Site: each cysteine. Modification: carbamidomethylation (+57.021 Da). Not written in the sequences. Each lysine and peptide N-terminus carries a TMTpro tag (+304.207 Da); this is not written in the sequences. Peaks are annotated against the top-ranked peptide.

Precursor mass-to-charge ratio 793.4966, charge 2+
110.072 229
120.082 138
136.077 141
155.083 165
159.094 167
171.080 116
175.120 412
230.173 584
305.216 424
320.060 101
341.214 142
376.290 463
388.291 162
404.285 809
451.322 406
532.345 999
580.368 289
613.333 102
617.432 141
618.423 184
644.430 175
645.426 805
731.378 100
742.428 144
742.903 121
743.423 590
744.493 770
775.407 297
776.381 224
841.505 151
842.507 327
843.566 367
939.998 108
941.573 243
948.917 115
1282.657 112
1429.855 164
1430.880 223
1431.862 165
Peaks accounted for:
* 136.077 = Y immonium
* 305.216 = cleaved tag
* 376.290 = a1
* 404.285 = b1
* 451.322 = y1
* 532.345 = b2
* 580.368 = y2
* 617.432 = a3
* 645.426 = b3
* 743.423 = y3
* 744.493 = b4
* 842.507 = y4
* 843.566 = b5
* 941.573 = y5
Candidate sequences:
* VQIVVYEK [0.99]
Molecular formula: C62[13C]14H126N12[15N]4O19; Theoretical neutral mass: 1584.9736 Da; Bonds covered: 7 of 7; Organism: Mus musculus; Measured neutral mass: 1584.979 Da; Residues the ladder does not order: none

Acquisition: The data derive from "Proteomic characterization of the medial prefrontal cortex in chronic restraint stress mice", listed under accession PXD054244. The sample under study is from Mus musculus. Sample conditions: material: medial prefrontal cortex. Digestion was done with trypsin. The mass spectrometer was Orbitrap Fusion Lumos.